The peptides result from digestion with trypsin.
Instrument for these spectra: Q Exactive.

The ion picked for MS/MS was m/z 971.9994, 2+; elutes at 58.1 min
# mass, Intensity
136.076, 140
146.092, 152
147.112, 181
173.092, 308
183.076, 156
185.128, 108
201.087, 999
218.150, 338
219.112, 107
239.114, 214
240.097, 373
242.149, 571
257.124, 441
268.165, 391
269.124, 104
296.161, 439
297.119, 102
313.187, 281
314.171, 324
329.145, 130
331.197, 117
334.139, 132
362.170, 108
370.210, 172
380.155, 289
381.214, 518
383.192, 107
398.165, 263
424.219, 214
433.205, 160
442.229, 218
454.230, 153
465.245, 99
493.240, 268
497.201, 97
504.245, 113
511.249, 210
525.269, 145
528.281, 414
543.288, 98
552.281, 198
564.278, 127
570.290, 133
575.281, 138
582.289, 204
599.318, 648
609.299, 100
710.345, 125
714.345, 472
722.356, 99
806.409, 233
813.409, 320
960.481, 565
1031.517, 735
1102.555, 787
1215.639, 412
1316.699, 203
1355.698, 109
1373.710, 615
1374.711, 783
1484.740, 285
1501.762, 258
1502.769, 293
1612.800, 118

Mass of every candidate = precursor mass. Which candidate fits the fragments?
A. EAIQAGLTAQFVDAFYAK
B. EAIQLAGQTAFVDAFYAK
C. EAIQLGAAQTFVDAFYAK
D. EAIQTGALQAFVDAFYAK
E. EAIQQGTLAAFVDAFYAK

E; EAIQQGTLAAFVDAFYAK. b and y ions that find a matching peak: 14 for A, 13 for B, 12 for C, 14 for D and 17 for E.

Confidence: 0.99
Labelled peaks: 201.087 b2, 1102.555 y10, 1374.711 y13 M+1, 1031.517 y9, 599.318 y5, 1373.710 y13, 242.149 IQ internal, 960.481 y8, 381.214 y3, 714.345 y6, 257.124 QQ internal, 296.161 b3-H2O, 528.281 y4, 1215.639 y11, 218.150 y2, 314.171 b3, 813.409 y7, 173.092 a2, 1502.769 y14 M+1, 1484.740 y14-NH3, 313.187 AIQ internal, 1501.762 y14, 806.409 y15-H2O^2+, 442.229 b4, 424.219 b4-H2O, 511.249 y4-NH3, 582.289 y5-NH3, 552.281 b5-H2O, 147.112 y1, 370.210 IQQ internal, 433.205 AFVD internal, 183.076 b2-H2O, 136.076 Y immonium, 570.290 b5, 334.139 DAF internal, 710.345 b7-H2O, 1612.800 y15-NH3, 1355.698 y13-H2O, 362.170 FVD internal, 185.128 AI internal, 219.112 AF internal, 609.299 b6-H2O, 497.201 DAFY internal